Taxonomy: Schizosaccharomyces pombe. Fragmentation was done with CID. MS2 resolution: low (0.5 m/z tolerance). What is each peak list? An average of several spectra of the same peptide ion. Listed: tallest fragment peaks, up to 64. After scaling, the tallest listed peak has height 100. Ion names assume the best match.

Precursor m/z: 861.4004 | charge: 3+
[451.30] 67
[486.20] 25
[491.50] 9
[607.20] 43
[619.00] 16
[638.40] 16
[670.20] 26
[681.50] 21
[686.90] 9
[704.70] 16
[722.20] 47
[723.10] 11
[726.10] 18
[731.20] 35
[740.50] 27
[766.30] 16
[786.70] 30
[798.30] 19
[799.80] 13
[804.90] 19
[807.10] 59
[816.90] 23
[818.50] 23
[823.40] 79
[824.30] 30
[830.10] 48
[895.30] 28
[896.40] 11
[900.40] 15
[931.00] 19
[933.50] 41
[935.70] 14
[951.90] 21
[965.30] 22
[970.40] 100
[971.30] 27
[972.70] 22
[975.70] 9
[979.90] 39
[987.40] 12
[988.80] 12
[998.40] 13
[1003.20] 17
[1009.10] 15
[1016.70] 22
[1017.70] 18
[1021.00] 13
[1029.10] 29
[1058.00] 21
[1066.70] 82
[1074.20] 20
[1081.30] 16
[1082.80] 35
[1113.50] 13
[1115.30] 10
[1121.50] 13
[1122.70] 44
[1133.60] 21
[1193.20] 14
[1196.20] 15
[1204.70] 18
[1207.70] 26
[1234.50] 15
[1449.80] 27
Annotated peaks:
* 451.30 = y3
* 607.20 = y5
* 722.20 = y6
* 723.10 = y6 isotope
* 731.20 = y12++
* 766.30 = b7
* 807.10 = b14++
* 823.40 = y7
* 824.30 = y7 isotope
* 895.30 = b8
* 896.40 = b8 isotope
* 931.00 = b16++
* 970.40 = y8
* 971.30 = y8 isotope
* 988.80 = b17++
* 1066.70 = b19++
* 1082.80 = y18++
* 1122.70 = b10
* 1133.60 = y9
* 1204.70 = b21++
* 1449.80 = b13
Ranked matches:
1. TAVFEAFENLAQQYFTDGVEM[Oxidation]R (secure)
Mods: oxidation on M21
Chemical formula: C115H168N28O38S
From protein: Vacuolar protein sorting-associated protein 54 (vps54, O14093)
Position in protein: 449-470
Organism: Schizosaccharomyces pombe
Stretches of unproven order: T1-F4, E5-F7, N9-L10, A11-Q13, G18-V19, E20-M21